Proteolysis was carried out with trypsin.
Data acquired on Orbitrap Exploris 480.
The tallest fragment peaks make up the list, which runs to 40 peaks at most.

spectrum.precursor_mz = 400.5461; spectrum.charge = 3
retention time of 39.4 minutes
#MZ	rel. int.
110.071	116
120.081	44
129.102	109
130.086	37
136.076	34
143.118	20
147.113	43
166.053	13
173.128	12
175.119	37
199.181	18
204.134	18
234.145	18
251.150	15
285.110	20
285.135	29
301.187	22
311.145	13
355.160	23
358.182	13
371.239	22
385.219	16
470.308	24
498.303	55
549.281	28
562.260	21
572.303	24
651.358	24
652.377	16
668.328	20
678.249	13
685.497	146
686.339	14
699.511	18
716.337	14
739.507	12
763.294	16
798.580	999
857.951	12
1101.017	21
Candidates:
- GGASLVHGVQM(+15.99)K (prob. 60%)
Neutral mass: 1198.616 Da
Fragment assignments: H immonium 110.07, y1-H2O 129.10, y1-NH3 130.09, y1 147.11, y6^2+ 358.18, y6-CH4SO 651.36
Probably mixed in: RDILPGK [z=2] - y2 204.13, y3 301.19, b3 385.22, b4 498.30, b6 652.38